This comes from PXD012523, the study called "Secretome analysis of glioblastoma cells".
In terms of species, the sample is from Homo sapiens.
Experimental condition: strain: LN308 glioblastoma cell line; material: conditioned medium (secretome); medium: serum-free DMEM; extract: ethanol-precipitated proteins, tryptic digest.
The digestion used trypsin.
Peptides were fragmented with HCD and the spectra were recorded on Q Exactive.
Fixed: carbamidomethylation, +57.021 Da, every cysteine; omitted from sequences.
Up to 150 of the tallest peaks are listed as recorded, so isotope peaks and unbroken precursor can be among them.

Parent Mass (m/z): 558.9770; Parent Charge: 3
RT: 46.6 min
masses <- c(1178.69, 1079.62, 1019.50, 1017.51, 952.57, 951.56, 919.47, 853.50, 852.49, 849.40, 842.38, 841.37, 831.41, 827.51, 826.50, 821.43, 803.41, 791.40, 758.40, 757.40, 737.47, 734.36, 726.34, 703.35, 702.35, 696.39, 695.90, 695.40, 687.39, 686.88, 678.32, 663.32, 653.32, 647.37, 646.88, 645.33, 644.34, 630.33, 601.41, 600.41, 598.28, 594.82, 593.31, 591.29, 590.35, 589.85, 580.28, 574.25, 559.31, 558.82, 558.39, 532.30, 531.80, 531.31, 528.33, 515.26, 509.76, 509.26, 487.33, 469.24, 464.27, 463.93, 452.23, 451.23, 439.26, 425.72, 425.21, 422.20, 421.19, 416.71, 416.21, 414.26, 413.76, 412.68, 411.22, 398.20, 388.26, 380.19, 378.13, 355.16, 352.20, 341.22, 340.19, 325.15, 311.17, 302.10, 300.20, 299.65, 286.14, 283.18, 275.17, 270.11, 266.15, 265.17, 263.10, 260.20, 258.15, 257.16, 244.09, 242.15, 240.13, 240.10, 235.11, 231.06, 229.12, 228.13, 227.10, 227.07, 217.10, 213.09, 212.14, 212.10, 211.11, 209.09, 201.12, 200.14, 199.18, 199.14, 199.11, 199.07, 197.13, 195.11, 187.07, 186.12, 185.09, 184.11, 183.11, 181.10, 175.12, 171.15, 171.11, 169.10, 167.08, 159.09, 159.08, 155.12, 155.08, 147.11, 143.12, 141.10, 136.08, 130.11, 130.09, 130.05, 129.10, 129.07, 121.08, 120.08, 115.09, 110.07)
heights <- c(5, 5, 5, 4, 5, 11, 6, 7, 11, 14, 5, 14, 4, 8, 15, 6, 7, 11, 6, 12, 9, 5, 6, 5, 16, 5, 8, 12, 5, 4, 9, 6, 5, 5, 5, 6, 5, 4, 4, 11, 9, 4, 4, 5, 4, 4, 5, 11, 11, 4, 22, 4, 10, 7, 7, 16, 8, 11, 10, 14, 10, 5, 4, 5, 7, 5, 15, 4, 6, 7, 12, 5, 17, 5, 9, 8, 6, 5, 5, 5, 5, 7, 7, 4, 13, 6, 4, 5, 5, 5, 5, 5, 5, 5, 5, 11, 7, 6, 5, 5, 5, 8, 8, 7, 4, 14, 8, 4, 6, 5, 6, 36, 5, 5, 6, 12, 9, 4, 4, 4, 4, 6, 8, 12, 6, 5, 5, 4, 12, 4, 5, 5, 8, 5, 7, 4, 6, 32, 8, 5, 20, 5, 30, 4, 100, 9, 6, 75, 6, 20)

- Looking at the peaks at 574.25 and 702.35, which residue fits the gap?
  The distance between the peaks is 128.10, which fits the residue mass of lysine (K), 128.09.

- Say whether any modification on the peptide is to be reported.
  No reportable modification.

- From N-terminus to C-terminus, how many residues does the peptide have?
  15 amino acid residues.

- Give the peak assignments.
  - y1 +K, 147.11
- y2 +Q, 275.17
- y3 +I, 388.26
- y4 +V, 487.33
- y5 +L, 600.41
- y7 +PE, 826.50
- y7^2, 413.76
- b6, 574.25
- b7 +K, 702.35
- b8^2 +F, 425.21
- b12^2, 644.34
- y1-18, 129.10
- y1-17, 130.09
- y2-18, 257.16
- y2-17, 258.15
- b8-18, 831.41
- b8-18^2, 416.21
- internal-PEL, 340.19
- internal-VIQ, 341.22
- immonium F, 120.08
- immonium F+i, 121.08
- y1-18+i, 130.11
- y7^2+i, 414.26
- b8-18^2+i, 416.71
- b8^2+i, 425.72
- y5+i, 601.41
- y7+i, 827.51

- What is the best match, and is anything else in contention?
  SRGDGTKFPELVIQK (99%)

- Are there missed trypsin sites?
  Missed cleavages: 2; C-terminal to R2 and K7.